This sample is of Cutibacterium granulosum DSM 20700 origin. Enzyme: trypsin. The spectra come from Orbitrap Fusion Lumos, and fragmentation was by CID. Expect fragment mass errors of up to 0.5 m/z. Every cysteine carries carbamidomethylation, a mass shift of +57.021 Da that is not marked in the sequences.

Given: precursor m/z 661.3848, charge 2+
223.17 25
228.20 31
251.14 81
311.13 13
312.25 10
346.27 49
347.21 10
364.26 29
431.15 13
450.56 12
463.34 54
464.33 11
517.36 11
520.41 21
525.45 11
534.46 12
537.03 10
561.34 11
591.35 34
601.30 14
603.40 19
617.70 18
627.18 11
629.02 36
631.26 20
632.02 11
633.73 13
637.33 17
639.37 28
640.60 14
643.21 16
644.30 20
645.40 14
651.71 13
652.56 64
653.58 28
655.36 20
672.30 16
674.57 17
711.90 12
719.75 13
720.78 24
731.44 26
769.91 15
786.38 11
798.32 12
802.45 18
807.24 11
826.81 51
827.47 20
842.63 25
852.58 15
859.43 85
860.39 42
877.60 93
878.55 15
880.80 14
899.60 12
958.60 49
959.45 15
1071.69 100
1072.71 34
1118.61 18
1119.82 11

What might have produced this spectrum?
HLLVGAGASGGVVGK, confident, 99%

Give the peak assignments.
a2 = 223.17 | b2 = 251.14 | b3-H2O = 346.27 | b3 = 364.26 | b4 = 463.34 | b4 isotope = 464.33 | b5 = 520.41 | b6 = 591.35 | y7 = 603.40 | p-H2O++ = 652.56 | y9 = 731.44 | y10 = 802.45 | y11 = 859.43 | y11 isotope = 860.39 | y12 = 958.60 | y12 isotope = 959.45 | y13 = 1071.69 | y13 isotope = 1072.71 | b13 = 1118.61

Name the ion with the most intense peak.
m/z 1071.69 corresponds to y13, i.e. the last 13 residues (LVGAGASGGVVGK), charge 1+.